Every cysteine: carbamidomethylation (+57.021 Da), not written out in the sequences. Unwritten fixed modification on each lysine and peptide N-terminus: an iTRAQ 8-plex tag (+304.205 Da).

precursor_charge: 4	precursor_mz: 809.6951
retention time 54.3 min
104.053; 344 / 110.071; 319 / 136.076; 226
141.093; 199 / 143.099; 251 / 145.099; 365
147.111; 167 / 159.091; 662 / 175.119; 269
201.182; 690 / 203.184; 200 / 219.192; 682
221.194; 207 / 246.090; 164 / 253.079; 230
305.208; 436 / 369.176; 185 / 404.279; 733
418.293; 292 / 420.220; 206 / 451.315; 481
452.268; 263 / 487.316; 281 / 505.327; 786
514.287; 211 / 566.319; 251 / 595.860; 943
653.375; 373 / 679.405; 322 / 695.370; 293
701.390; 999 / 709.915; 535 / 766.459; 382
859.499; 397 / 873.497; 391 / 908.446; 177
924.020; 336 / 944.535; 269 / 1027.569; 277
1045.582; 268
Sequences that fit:
  VTPVGDATMNVEWLIDGKPLAASSR - 99%
Matched intensity: 58% | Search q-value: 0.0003 | Source protein: I-connectin (C7M84_016129, A0A3R7NSY1) | Organism: Penaeus vannamei | Observed mass: 3234.751 Da
Annotation:
104.053: M immonium
159.091: W immonium
175.119: y1+
246.090: internal MN
369.176: internal PVGD
404.279: b1+
420.220: y4+
487.316: b2-H2O+
505.327: b2+
595.860: y9++
653.375: y10++
701.390: y7+
709.915: y11++
766.459: y12++
859.499: y13++
873.497: b6+
924.020: y14++
944.535: b7+
1027.569: b8-H2O+
1045.582: b8+

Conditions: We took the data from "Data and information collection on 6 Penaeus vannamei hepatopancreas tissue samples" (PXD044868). Material from Penaeus vannamei was analysed. Conditions of this sample: material: hepatopancreas; treatment: white spot syndrome virus infection; time: 12 h post infection. Protein digestion was performed with trypsin. Instrument for these spectra: Q Exactive HF.